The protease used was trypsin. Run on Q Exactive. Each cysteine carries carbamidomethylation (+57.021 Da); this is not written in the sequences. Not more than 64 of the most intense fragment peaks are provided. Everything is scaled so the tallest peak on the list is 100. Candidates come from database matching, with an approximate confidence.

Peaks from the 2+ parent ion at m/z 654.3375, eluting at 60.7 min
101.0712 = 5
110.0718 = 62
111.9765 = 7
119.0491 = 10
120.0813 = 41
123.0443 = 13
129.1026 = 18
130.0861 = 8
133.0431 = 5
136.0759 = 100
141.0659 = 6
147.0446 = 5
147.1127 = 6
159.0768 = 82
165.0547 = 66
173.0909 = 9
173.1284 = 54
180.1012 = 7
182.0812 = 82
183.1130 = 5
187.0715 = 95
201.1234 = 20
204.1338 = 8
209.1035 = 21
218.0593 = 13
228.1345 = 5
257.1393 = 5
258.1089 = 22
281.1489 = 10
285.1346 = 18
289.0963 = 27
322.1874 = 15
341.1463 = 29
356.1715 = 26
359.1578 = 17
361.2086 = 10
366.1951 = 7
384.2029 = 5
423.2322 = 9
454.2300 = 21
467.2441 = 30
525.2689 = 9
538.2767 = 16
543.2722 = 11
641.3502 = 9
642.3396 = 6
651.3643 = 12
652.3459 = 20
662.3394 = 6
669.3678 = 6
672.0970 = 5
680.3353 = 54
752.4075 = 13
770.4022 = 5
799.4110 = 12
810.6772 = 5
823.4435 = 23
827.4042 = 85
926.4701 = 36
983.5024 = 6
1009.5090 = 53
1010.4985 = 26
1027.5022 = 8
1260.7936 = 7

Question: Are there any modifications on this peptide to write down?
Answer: Modifications to report: none.

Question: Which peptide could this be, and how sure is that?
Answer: DAATIAHFVTVY (almost certain)

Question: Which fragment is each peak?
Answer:
110.0718: imm. H
120.0813: imm. F
136.0759: imm. Y
159.0768: a2
173.0909: int AT
173.1284: int VT-CO
182.0812: y1
183.1130: int VT-H2O
187.0715: b2
201.1234: int VT
209.1035: int AH
257.1393: int HF-CO
258.1089: b3
281.1489: y2
285.1346: int HF
322.1874: int IAH
341.1463: b4-H2O
356.1715: int AHF
359.1578: b4
384.2029: int HFV
423.2322: int TIAH
454.2300: b5-H2O
525.2689: b6-H2O
543.2722: b6
680.3353: b7
799.4110: a8
827.4042: b8
926.4701: b9
1009.5090: b10-H2O

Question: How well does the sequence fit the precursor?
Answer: Computed m/z 654.3352, giving +3.6 ppm error.

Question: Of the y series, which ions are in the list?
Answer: y1 and y2.

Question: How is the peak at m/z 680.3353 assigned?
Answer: m/z 680.3353 is assigned as b7, that is, the first 7 residues (DAATIAH), charge 1+.